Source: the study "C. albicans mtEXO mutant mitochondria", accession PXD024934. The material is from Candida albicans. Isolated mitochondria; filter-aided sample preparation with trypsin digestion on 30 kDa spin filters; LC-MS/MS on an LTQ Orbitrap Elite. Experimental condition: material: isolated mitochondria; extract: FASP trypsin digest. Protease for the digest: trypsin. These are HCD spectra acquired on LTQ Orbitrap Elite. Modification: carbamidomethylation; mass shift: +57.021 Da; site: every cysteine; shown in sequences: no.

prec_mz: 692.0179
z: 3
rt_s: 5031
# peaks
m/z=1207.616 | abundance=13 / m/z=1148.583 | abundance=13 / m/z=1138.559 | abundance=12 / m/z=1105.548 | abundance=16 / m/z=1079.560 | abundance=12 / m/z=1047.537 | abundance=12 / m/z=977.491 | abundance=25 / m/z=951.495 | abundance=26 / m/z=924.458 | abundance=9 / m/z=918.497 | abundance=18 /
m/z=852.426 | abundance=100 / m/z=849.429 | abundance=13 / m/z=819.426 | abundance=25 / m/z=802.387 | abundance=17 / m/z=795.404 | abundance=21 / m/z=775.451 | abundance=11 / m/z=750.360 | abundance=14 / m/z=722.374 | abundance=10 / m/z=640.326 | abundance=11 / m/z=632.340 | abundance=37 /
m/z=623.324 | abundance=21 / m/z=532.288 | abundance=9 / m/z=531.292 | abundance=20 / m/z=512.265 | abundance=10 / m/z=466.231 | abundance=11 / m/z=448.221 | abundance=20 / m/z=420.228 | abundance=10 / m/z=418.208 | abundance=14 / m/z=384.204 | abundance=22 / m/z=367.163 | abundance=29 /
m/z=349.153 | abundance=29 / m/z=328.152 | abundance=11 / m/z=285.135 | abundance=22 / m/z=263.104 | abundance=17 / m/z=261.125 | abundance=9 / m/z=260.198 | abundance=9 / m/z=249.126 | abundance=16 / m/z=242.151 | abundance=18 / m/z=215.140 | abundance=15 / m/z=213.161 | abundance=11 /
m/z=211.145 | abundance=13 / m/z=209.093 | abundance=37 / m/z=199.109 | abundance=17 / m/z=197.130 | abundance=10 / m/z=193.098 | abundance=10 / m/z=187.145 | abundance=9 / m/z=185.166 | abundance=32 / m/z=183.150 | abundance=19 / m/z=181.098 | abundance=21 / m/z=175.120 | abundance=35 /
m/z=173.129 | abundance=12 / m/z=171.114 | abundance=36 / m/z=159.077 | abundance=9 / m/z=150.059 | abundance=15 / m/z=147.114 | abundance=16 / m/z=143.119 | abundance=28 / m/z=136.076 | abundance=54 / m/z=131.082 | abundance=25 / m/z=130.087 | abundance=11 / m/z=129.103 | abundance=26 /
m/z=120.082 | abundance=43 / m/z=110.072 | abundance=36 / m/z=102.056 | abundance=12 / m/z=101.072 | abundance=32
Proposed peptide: EPGTVFHVQQVGYTLNER (0.99)
Modifications: none
Calculated monoisotopic mass: 2073.0280 Da
Precursor mass error: +1.9 ppm
Backbone bonds with an ion: 10 of 17
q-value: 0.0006
From protein: GrpE protein homolog (MGE1, Q5A9E1)
Species: Candida albicans
Observed mass: 2073.032 Da
Order taken from the database: E1-F6, H7-V8, N16-E17
Peak labels:
* 101.072 = Imm-Q
* 102.056 = a_1
* 110.072 = Imm-H
* 120.082 = Imm-F
* 131.082 = internal GT-CO
* 136.076 = Imm-Y
* 159.077 = internal GT
* 175.120 = y_1
* 187.145 = internal TL-CO
* 197.130 = internal TL-H2O
* 199.109 = a_2
* 209.093 = b_2-H2O
* 215.140 = internal TL
* 285.135 = internal FH
* 367.163 = b_4-H2O
* 384.204 = internal VFH
* 418.208 = y_3
* 448.221 = internal QVGY
* 466.231 = b_5-H2O
* 512.265 = internal FHVQ
* 531.292 = y_4
* 632.340 = y_5
* 640.326 = b_12++
* 722.374 = y_12++
* 750.360 = b_7-H2O
* 795.404 = y_6
* 849.429 = b_8-H2O
* 852.426 = y_7
* 951.495 = y_8
* 977.491 = b_9-H2O
* 1079.560 = y_9
* 1105.548 = b_10-H2O
* 1207.616 = y_10